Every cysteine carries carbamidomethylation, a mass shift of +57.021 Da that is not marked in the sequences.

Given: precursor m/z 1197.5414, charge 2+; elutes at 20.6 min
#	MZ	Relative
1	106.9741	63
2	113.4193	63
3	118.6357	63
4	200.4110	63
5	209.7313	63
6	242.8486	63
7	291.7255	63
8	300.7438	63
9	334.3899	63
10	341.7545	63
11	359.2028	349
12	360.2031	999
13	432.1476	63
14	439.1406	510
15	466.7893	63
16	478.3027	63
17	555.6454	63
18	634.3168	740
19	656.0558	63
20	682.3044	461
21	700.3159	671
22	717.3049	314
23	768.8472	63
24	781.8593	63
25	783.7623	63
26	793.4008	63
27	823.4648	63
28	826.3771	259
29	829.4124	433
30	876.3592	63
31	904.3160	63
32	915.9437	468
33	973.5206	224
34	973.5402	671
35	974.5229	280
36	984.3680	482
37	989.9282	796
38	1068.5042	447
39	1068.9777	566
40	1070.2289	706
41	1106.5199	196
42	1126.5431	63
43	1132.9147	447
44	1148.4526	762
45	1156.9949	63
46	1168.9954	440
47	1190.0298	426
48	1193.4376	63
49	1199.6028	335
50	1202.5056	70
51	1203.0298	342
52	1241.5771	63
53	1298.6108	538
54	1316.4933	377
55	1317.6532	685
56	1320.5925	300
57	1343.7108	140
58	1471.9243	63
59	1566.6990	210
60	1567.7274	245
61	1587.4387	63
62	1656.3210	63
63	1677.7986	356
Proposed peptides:
1. SGIGTGDEPGPQGLNGEAGPEDPSR - 90%
Mods: none; Matched intensity: 26%; Bond coverage: 8 of 24; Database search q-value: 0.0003; Protein match: Protein phosphatase 1G (Ppm1g, Q61074); Residues: 173-197; Protein's organism: Mus musculus
Annotated peaks:
| m/z | ion |
|---|---|
| 359.2028 | y3 |
| 700.3159 | y6 |
| 1241.5771 | y12 |
| 1298.6108 | y13 |
| 1677.7986 | y17 |
| 989.9282 | y20^2 |
| 1068.9777 | y22^2 |
| 717.3049 | b8 |
| 1566.6990 | b17 |
| 682.3044 | y6-18 |
| 781.8593 | y16-18^2 |

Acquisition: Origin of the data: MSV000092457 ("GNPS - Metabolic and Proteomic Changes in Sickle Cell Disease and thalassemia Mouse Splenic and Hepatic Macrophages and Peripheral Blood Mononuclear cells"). The analysed material came from Mus musculus. The sample: material: spleen macrophages; health: beta-thalassemia; genotype: Hbbth3/+ (heterozygous beta1/beta2 globin deletion). Proteins were cut into peptides with trypsin. MS used: timsTOF Pro 2.